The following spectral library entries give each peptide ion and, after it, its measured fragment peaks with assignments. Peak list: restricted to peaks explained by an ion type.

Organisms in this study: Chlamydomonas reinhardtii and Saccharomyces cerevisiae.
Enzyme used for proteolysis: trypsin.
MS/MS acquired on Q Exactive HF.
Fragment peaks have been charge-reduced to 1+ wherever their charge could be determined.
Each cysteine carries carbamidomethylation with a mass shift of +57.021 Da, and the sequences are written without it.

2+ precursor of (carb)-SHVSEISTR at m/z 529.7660
74.061 [28] [imm T] 84.045 [25] [imm E-18] 86.097 [273] [imm L/I] 102.055 [27] [imm E] 110.072 [256] [imm H] 112.087 [30] [imm R-17] 158.093 [41] [y1-17] 171.076 [18] [int(ST-18)]
173.129 [40] [int(IS-28)] 175.119 [217] [y1] 183.114 [15] [int(IS-18)] 189.088 [34] [int(ST)] 201.123 [51] [int(IS)] 209.140 [87] [int(HV-28)] 237.135 [78] [int(HV)] 240.109 [47] [a2]
250.094 [229] [b2-18] 268.104 [623] [b2] 276.167 [25] [y2] 306.155 [17] [int(HVS-18)] 324.167 [89] [int(HVS)] 339.179 [41] [a3] 346.176 [36] [y3-17] 363.201 [48] [y3]
367.172 [106] [b3] 476.284 [146] [y4] 605.327 [80] [y5] 674.348 [30] [y6-18] 692.357 [1000] [y6] 774.406 [17] [y7-17] 791.426 [560] [y7] 928.486 [231] [y8]
Match confidence: good, 85%

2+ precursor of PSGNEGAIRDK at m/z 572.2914
84.045 [40] [imm E-18] 84.081 [102] [imm K-17] 86.097 [80] [imm L/I] 102.056 [96] [imm E] 112.088 [34] [imm R-17] 129.103 [166] [y1-18] 130.087 [46] [y1-17] 147.113 [116] [y1]
157.097 [391] [a2] 185.092 [444] [b2] 224.102 [109] [b3-18] 242.114 [80] [b3] 262.141 [103] [y2] 356.157 [109] [b4] 418.242 [102] [y3] 485.198 [108] [b5]
499.241 [83] [b10^2+] 515.256 [57] [y10-17^2+] 563.291 [70] [precursor-18^2+] 602.356 [55] [y5] 659.383 [656] [y6] 788.430 [181] [y7] 902.467 [115] [y8] 942.469 [43] [y9-17]
959.493 [423] [y9] 1029.500 [139] [y10-17] 1046.520 [1000] [y10]
Match confidence: firm, 99%